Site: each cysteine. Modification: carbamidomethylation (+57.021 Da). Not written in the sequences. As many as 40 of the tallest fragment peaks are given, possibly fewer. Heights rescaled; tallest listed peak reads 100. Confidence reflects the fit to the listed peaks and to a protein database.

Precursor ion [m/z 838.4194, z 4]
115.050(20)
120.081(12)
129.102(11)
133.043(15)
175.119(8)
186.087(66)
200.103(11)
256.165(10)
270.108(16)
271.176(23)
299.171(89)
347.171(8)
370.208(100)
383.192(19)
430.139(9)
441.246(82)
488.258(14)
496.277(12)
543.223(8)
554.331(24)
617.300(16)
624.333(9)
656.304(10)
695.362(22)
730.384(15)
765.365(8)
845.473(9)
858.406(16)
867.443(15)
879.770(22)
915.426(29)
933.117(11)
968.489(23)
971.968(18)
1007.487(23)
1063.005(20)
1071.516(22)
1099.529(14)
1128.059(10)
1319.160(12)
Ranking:
- [Carbamyl]-AALAALCPGDLIQAINGESTELMTHLEAQNR: near certain, 99%
Chemical formula: C140H232N42O49S2 | Calculated monoisotopic mass: 3349.6395 Da | Precursor error: +2.7 ppm | Backbone bonds with an ion: 20 of 30 | Protein match: PDZ and LIM domain protein 4 (PDLIM4, P50479) | Protein positions: 38-68 | Species: Homo sapiens | Precursor neutral mass: 3349.648 Da | Order not fixed by the main ion series: P8-L11, G17-L22, A28-N30
Annotated peaks:
115.050(20) b1
120.081(12) unknown
129.102(11) unknown
133.043(15) imm C(cam)
175.119(8) y1
186.087(66) b2
200.103(11) internal-QA
256.165(10) internal-ALA
270.108(16) internal-PGD
271.176(23) a3
299.171(89) b3
347.171(8) unknown
370.208(100) b4
383.192(19) internal-PGDL
430.139(9) internal-CPGD
441.246(82) b5
488.258(14) y4
496.277(12) internal-PGDLI
543.223(8) unknown
554.331(24) b6
617.300(16) y5
624.333(9) internal-PGDLIQ
656.304(10) unknown
695.362(22) unknown
730.384(15) y6
765.365(8) unknown
845.473(9) unknown
858.406(16) y15^2+
867.443(15) y7
879.770(22) y24^3+
915.426(29) y16^2+
933.117(11) y25^3+
968.489(23) y8
971.968(18) y17^2+
1007.487(23) y18^2+
1063.005(20) y19-NH3^2+
1071.516(22) y19^2+
1099.529(14) y9
1128.059(10) y20^2+
1319.160(12) y24^2+

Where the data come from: The sample was sourced from Homo sapiens. Sample conditions: material: cell line; strain: KURAMOCHI. Enzymatic digestion was performed using trypsin. The technique used to fragment the peptides was HCD.